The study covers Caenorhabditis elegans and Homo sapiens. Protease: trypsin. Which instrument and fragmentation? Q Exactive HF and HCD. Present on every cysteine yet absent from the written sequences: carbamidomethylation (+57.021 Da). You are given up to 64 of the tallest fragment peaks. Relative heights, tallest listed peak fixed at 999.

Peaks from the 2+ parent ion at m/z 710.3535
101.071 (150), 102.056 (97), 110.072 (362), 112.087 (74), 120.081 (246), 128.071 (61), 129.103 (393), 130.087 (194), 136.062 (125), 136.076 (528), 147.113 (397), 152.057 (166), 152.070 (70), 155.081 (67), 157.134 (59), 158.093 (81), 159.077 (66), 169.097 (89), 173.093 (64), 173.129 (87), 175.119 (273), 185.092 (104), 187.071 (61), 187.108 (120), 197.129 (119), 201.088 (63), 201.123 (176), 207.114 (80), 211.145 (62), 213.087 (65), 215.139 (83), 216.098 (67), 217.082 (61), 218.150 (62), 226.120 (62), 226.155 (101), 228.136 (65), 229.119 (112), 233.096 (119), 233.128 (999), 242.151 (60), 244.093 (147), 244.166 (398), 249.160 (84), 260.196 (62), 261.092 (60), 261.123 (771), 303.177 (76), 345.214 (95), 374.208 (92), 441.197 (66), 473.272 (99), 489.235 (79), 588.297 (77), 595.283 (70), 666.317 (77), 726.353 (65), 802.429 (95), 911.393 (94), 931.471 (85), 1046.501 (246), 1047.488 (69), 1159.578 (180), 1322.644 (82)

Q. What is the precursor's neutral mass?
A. Taking the proton mass 1.00728 off the m/z and then multiplying by 2 gives 1418.692 Da.

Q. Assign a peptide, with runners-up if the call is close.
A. PYIDETIDQTPK (0.99)

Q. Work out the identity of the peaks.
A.
| m/z | ion |
|---|---|
| 101.071 | imm. Q |
| 102.056 | imm. E |
| 129.103 | y1-H2O |
| 130.087 | y1-NH3 |
| 136.076 | imm. Y |
| 147.113 | y1 |
| 197.129 | int TI-H2O |
| 201.123 | int ID-CO |
| 215.139 | int TI |
| 216.098 | int DQ-CO |
| 226.155 | y2-H2O |
| 229.119 | int ID |
| 233.128 | a2 |
| 244.093 | int DQ |
| 244.166 | y2 |
| 261.123 | b2 |
| 345.214 | y3 |
| 374.208 | b3 |
| 473.272 | y4 |
| 489.235 | b4 |
| 588.297 | y5 |
| 802.429 | y7 |
| 931.471 | y8 |
| 1046.501 | y9 |
| 1159.578 | y10 |
| 1322.644 | y11 |

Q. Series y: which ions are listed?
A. y1, y2, y3, y4, y5, y7, y8, y9, y10 and y11.